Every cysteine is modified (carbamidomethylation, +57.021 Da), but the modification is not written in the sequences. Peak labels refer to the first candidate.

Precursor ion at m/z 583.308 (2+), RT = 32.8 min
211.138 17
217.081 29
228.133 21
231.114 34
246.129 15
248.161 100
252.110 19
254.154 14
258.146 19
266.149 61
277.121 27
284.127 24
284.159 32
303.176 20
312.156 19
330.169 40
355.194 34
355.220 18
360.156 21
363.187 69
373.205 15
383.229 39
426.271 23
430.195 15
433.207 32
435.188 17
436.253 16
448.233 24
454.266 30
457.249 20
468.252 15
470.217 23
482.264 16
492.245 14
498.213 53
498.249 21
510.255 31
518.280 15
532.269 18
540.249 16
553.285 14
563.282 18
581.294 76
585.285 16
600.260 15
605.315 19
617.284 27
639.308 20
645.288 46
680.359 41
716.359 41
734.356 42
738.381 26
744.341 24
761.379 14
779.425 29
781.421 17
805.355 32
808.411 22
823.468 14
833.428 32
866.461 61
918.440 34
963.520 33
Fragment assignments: 248.161 = y2 +TK | 363.187 = y3 +N[Deamidated] | 510.255 = y4 +F | 581.294 = y5 +A | 680.359 = y6 +V | 779.425 = y7 +V | 866.461 = y8 +S | 963.520 = y9 +P | 482.264 = y9²⁺ | 492.245 = y4-H2O | 563.282 = y5-H2O | 468.252 = b5-H2O | 266.149 = int. PSV-H2O | 284.159 = int. PSV | 383.229 = int. PSVV | 433.207 = int. VAFN[Deamidated] | 435.188 = int. AFN[Deamidated]T | 454.266 = int. PSVVA
Proposed sequence: TTPSVVAFN[Deamidated]TK
Estimated probability: 0.99
Alternative assignments: none found
Modified residues: deamidation on N9; Monoisotopic mass: 1164.6027 Da; Matched intensity: 40%; Cleavages seen: 8 of 10; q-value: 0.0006; Residues the ladder does not order: T10-K11

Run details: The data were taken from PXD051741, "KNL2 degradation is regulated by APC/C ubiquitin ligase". Sampled organism(s): Arabidopsis thaliana. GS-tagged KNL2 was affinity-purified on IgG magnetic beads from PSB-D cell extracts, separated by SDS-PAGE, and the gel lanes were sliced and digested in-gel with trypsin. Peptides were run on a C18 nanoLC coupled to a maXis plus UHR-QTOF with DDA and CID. Experimental condition: extract: IgG bead affinity purification, in-gel tryptic digest. Digestion: trypsin. Spectra were acquired on maXis.